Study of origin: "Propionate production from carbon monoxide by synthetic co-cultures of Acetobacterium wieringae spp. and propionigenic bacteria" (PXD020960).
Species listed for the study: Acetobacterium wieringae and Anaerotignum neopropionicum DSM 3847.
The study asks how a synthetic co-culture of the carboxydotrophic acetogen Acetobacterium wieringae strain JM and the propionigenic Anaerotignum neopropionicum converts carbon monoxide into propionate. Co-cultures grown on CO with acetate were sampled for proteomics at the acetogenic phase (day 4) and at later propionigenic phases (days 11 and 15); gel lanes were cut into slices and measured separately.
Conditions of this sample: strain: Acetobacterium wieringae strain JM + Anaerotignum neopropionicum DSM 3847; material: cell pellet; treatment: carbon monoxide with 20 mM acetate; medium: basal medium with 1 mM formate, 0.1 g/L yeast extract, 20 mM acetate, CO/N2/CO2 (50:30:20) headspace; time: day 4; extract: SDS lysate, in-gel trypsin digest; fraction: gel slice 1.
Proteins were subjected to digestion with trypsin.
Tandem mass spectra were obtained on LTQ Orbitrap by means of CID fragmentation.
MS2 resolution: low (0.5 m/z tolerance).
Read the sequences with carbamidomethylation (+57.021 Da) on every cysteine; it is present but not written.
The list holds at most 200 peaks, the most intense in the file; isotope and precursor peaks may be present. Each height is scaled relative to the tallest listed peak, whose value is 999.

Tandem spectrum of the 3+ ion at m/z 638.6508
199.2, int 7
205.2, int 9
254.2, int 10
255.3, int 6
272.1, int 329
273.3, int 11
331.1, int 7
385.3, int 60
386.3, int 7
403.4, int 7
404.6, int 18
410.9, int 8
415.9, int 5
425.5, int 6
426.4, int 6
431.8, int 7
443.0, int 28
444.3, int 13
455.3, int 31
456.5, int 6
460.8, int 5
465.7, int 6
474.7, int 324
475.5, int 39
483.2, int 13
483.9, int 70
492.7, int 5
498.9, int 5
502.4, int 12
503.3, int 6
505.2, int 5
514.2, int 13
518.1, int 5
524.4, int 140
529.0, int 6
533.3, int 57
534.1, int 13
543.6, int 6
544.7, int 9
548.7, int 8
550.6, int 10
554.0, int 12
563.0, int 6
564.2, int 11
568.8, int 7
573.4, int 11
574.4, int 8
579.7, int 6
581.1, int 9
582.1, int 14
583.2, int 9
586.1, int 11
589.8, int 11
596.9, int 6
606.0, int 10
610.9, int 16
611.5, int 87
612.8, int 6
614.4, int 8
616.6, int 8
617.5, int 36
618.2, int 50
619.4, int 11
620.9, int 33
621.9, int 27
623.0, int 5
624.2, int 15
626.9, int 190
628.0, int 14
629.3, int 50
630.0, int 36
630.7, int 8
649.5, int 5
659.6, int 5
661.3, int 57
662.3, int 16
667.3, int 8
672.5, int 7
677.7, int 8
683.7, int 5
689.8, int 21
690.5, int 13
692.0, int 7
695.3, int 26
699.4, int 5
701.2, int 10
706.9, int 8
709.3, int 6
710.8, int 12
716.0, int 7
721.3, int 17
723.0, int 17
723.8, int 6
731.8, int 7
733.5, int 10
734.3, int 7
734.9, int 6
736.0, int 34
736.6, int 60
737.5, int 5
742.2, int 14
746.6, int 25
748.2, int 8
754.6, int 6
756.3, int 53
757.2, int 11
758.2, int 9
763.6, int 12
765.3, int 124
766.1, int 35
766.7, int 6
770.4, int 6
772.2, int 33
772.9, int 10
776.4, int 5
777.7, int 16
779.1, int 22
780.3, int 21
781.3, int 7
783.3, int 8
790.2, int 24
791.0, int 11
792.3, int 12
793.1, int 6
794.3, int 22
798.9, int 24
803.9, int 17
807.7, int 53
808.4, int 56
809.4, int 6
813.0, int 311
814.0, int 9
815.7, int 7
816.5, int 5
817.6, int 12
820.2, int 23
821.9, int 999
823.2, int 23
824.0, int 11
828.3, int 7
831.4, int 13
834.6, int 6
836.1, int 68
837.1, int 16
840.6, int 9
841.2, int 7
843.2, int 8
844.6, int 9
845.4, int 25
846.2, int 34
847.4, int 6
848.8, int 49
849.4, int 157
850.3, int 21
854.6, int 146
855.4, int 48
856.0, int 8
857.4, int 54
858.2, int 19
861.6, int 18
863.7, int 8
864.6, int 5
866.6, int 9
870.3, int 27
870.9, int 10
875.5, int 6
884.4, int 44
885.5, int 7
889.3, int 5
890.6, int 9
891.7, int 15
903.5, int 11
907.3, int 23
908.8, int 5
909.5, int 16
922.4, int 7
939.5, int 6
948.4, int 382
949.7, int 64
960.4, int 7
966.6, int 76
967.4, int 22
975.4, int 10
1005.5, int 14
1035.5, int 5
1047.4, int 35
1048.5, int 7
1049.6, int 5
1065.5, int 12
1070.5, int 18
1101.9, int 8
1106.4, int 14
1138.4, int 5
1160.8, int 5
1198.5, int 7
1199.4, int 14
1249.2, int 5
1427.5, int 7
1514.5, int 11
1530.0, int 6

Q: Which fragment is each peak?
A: 272.1 = y2 +PR, 385.3 = y3 +I, 661.3 = y5 +M[Oxidation]E, 808.4 = y6 +M[Oxidation], 455.3 = y7^2 +T, 966.6 = y8 +G, 483.9 = y8^2, 533.3 = y9^2 +V, 736.0 = y12^2 +EYL, 849.4 = b7, 948.4 = b8 +V, 474.7 = b8^2, 626.9 = b11^2 +GTM[Oxidation], 765.3 = b13^2 +M[Oxidation]E, 821.9 = b14^2 +I, 870.3 = b15^2 +P, 524.4 = y9-18^2, 884.4 = y15-18^2, 813.0 = b14-18^2, 386.3 = y3 iso1, 662.3 = y5 iso1, 809.4 = y6 iso1, 850.3 = b7 iso1, 967.4 = y8 iso1

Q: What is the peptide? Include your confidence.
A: KSDIEYLVGTM[Oxidation]M[Oxidation]EIPR (confident)

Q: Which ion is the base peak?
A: The peak at m/z 821.9 is b14^2: the first 14 residues (KSDIEYLVGTMMEI), charge 2+.

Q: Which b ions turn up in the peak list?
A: b7, b8, b11, b13, b14 and b15.

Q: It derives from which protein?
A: Pyruvate, phosphate dikinase (ppdK_1, A0A1F2PIZ1, Acetobacterium wieringae), residues 733 to 748 (other genes whose proteins hold it: 1).